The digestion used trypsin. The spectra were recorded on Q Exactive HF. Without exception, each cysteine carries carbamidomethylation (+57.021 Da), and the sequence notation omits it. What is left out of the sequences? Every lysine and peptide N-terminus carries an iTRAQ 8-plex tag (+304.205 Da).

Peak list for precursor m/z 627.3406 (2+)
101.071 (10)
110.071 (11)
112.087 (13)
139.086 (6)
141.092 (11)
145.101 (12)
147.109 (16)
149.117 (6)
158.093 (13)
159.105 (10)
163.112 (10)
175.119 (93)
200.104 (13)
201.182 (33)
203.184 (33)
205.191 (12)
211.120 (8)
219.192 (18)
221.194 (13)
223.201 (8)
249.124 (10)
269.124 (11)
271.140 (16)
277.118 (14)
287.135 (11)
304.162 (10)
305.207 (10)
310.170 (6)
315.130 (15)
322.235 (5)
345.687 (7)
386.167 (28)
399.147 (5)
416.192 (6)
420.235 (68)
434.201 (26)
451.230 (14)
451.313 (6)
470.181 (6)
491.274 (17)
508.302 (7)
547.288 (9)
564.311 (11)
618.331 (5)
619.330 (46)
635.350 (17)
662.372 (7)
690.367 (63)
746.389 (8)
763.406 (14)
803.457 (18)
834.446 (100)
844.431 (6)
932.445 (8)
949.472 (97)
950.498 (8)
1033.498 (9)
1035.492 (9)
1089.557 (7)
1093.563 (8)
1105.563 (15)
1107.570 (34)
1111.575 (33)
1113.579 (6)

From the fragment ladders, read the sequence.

Precursor at m/z 627.3406 and 2+, hence neutral mass 1252.667 Da.

For the y series, read from the C-terminus and start from water plus a proton (19.018):
y1 175.119: +156.101 = R
y2 304.162: +129.043 = E
y3 451.230: +147.068 = F
y4 564.311: +113.081 = L/I
y5 635.350: +71.039 = A
y6 763.406: +128.056 = Q
y7 834.446: +71.040 = A
Spacing between the final y ion and MH+: 419.23 = D with the terminal +304.21

The b series goes from the N-terminus, and its starting value is a proton (1.007):
b1 420.235: +419.228 = D with the terminal +304.21
b2 491.274: +71.039 = A
b3 619.330: +128.056 = Q
b4 690.367: +71.037 = A
b5 803.457: +113.090 = L/I
End of the b ladder to MH+ - H2O: 432.21 = a gap (residues unknown)

The peptide matched here is DAQAIFER; its mass is calculated as 1252.672 Da. The mass differences alone cannot distinguish L from I.

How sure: 0.99
Peak assignments: {"y1": 175.119, "y2": 304.162, "y3": 451.230, "y4": 564.311, "y5": 635.350, "y6": 763.406, "y7": 834.446, "b1": 420.235, "b2": 491.274, "b3": 619.330, "b4": 690.367, "b5": 803.457, "y1-NH3": 158.093, "y2-NH3": 287.135, "y3-NH3": 434.201, "y4-NH3": 547.288, "y6-NH3": 746.389, "a4": 662.372, "precursor-H2O++": 618.331, "int AQ": 200.104, "int FE-CO": 249.124, "int AQA": 271.140, "int FE": 277.118, "immonium Q": 101.071, "immonium R-NH3": 112.087}